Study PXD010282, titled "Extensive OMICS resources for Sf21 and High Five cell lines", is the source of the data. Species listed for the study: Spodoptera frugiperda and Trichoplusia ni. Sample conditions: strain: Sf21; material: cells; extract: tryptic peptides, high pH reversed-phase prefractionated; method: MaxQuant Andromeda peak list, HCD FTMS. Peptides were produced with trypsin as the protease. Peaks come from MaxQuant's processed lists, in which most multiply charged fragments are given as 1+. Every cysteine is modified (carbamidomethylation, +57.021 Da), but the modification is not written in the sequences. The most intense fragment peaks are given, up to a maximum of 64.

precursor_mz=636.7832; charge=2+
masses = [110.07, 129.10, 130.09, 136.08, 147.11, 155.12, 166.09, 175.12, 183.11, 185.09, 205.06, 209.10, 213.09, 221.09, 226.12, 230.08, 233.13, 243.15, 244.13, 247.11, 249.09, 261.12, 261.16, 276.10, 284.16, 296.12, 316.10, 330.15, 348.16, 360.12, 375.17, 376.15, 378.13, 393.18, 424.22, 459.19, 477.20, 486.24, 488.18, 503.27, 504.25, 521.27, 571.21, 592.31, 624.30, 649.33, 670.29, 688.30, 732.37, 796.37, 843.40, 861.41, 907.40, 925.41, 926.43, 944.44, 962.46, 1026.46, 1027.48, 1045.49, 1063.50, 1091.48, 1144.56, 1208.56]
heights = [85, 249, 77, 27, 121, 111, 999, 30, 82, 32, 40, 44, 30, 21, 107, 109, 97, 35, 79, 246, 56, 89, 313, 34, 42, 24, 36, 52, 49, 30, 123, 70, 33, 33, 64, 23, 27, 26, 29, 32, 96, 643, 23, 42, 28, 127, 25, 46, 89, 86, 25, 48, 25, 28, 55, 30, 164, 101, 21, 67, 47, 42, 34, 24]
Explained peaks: y1 at 147.11; y2 at 261.16; y3 at 424.22; y4 at 521.27; y5 at 592.31; y6 at 649.33; y7 at 796.37; y8 at 925.41; y9 at 1026.46; b2 at 247.11; b3 at 348.16; b4 at 477.20; y1-H2O at 129.10; y1-NH3 at 130.09; y2-H2O at 243.15; y2-NH3 at 244.13; y4-NH3 at 504.25; y7-CH4SO at 732.37; y8-CH4SO at 861.41; y8-H2O at 907.40; y9-CH4SO at 962.46; b2-CH4SO at 183.11; b3-CH4SO at 284.16; b3-H2O at 330.15; b4-H2O at 459.19; b7-CH4SO at 688.30; internal-GAP at 226.12; internal-M(+15.99)GA at 276.10; internal-M(+15.99)TE-H2O at 360.12; internal-PYN at 375.17; internal-M(+15.99)TE at 378.13; Y immonium at 136.08
Best match: VM(+15.99)TEM(+15.99)GAPYNK
Estimated confidence: confident
Next best: -
Theoretical neutral mass: 1271.5526 Da | Precursor error: -0.6 ppm | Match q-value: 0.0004 | Source protein: alanine transaminase (LOC118272351, A0A9R0D8L3) | Protein positions: 321-331 | Organism: Spodoptera frugiperda | Neutral mass: 1271.552 Da